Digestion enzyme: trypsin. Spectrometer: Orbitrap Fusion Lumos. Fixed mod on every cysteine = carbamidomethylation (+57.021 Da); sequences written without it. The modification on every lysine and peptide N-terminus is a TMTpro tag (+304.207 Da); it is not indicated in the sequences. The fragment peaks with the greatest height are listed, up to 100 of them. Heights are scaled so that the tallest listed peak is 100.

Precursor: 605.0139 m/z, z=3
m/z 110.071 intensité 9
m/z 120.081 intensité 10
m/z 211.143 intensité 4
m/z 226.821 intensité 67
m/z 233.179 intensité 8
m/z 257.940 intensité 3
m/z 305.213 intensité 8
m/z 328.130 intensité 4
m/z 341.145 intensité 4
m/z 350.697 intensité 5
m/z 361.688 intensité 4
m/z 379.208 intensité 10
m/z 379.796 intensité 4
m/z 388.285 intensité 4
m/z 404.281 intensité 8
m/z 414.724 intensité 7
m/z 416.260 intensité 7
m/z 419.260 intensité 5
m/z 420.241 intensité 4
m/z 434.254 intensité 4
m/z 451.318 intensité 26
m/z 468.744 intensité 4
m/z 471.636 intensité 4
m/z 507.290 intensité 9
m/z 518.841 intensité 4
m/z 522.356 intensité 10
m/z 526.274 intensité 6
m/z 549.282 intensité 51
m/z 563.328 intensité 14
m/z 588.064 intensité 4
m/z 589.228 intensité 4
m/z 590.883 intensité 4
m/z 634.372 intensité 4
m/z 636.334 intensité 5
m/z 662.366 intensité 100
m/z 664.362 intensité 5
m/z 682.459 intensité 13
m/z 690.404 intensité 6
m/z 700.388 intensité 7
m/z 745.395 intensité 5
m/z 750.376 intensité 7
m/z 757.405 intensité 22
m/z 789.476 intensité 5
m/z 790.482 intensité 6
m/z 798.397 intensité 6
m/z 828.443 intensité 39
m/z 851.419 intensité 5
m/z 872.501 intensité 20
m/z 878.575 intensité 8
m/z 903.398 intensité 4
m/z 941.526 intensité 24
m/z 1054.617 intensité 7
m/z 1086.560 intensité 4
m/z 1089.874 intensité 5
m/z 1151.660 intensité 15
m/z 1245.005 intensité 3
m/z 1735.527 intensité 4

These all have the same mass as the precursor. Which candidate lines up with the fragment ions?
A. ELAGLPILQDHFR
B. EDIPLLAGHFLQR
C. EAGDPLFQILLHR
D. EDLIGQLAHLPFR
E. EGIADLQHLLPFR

B, sequence EDIPLLAGHFLQR.

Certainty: 99%
Peaks accounted for:
* 110.071 = Imm-H
* 120.081 = Imm-F
* 211.143 = int(IP)
* 305.213 = cleaved tag
* 350.697 = y5^2
* 379.208 = y6^2
* 414.724 = y7^2
* 416.260 = y3
* 434.254 = b1
* 526.274 = int(HFLQ)
* 549.282 = b2
* 563.328 = y4
* 634.372 = a3
* 662.366 = b3
* 700.388 = y5
* 757.405 = y6
* 828.443 = y7
* 872.501 = b5
* 941.526 = y8
* 1054.617 = y9
* 1151.660 = y10